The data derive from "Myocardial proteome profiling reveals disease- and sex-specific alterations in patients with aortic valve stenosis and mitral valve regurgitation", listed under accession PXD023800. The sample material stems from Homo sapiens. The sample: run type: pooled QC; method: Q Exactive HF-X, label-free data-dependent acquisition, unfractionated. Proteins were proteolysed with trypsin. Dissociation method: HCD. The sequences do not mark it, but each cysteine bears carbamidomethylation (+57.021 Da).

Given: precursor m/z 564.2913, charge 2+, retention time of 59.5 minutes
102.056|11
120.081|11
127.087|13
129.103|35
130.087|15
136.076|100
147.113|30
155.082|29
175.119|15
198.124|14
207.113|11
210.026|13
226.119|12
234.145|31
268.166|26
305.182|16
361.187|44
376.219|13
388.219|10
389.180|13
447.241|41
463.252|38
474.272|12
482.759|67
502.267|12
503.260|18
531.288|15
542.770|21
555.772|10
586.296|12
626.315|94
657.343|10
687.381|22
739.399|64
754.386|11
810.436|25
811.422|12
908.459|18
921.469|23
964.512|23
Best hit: YAT[Dehydrated]ALYSAASK
Conf.: very likely
Could also be: nothing close
Modifications: dehydration on T3 | Calculated mass: 1126.5659 Da | Error: +1.9 ppm | Backbone bonds with an ion: 10 of 10 | Neutral mass: 1126.568 Da | Order taken from the database: none
Peak labels:
136.076 → Y immonium
626.315 → y6
482.759 → y10^2+
739.399 → y7
361.187 → a4
447.241 → y9^2+
463.252 → y5
129.103 → y1-H2O
234.145 → y2
147.113 → y1
155.082 → internal AT[Dehydrated]
268.166 → internal T[Dehydrated]AL
810.436 → y8
964.512 → y10
305.182 → y3
130.087 → y1-NH3
127.087 → internal AT[Dehydrated]-CO
389.180 → b4
376.219 → y4
502.267 → b5
226.119 → internal AT[Dehydrated]A
474.272 → a5
207.113 → a2
555.772 → precursor-NH3^2+